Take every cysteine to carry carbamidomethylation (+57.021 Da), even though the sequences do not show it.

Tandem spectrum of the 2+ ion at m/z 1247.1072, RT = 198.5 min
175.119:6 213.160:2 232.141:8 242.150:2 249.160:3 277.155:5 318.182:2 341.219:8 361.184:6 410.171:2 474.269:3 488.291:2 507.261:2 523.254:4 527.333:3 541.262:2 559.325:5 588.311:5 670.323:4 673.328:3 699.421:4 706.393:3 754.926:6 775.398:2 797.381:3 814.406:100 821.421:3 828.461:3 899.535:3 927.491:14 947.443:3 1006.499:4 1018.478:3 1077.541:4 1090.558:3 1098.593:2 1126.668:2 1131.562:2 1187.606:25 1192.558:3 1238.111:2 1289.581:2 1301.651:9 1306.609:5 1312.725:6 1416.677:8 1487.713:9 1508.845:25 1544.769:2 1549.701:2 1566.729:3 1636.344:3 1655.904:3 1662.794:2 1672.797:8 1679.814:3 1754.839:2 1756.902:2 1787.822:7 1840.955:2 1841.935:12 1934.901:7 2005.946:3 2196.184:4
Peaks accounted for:
814.41 y7
1187.61 y10
927.49 y8
1487.71 y13
1301.65 y11
1672.80 y15
232.14 y2
341.22 b3
1416.68 y12
1787.82 y16
1934.90 y17
361.18 y3
175.12 y1
588.31 y5
559.33 b5
277.16 internal YL
1306.61 b12
1006.50 b9
1077.54 b10
706.39 b6
821.42 b7
1679.81 b15
1090.56 y9
1192.56 b11
249.16 internal YL-CO
797.38 y7-NH3
1566.73 b14
474.27 y4
1238.11 precursor-H2O 2+
213.16 b2
488.29 b4
242.15 internal LQ
1289.58 b12-NH3
1549.70 b14-NH3
1662.79 b15-NH3
Proposed sequence: VLQFAFDGQADNPYLPENIEGR
ID confidence: almost certain, 99%
Modifications: none; Chemical formula: C112H165N29O36; Monoisotopic mass: 2492.1972 Da; Mass error: +1.1 ppm; Intensity explained: 71%; Bonds covered: 18 of 21; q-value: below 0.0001; Stretches of unproven order: V1-L2, G8-Q9, P16-E17

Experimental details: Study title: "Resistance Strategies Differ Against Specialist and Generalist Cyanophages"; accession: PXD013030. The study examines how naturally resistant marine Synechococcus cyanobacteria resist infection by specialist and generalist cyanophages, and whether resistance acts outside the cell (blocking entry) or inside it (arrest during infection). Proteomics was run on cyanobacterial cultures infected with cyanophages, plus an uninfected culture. Sample conditions: organism: Synechococcus; treatment: cyanophage infection. Digested with trypsin. Acquired on Q Exactive with HCD.